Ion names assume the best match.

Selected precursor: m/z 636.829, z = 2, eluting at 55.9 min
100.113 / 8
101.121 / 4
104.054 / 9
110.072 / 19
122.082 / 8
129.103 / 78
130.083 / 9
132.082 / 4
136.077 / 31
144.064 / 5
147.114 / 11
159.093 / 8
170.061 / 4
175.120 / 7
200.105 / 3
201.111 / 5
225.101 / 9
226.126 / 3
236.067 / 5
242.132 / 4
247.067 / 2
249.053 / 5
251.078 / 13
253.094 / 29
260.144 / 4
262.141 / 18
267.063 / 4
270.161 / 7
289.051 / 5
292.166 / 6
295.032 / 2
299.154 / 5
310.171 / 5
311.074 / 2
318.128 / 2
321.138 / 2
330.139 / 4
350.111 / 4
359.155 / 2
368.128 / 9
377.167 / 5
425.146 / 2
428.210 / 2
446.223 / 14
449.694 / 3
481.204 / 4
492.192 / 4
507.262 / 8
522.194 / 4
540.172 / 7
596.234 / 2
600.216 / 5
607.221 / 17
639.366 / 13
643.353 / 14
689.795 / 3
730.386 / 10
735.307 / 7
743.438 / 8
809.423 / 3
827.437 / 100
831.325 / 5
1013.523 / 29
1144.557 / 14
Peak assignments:
m/z 175.120: y1 +R
m/z 643.353: y6
m/z 730.386: y7 +S
m/z 827.437: y8 +P
m/z 1013.523: y9 +W
m/z 507.262: y9++
m/z 1144.557: y10 +M
m/z 260.144: b2 +KM
m/z 446.223: b3 +W
m/z 809.423: y8-H2O
m/z 242.132: b2-H2O
m/z 428.210: b3-H2O
m/z 104.054: M immonium
m/z 159.093: W immonium
Top hit: KMWPSPNGSIR 0.99
PTMs: none | Chemical formula: C56H89N17O15S | Explained intensity: 35% | Bond coverage: 6 of 10 | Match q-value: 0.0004 | Taxon: Paramecium tetraurelia | Stretches of unproven order: P6-I10

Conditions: The sample derives from Paramecium tetraurelia. Recorded for this sample: material: whole-cell extract; time: beginning of sexual cycle (meiosis); medium: WGP medium, then starved; extract: anti-FLAG immunoprecipitate. Peptides were generated by digestion with trypsin. These spectra were measured on Q Exactive.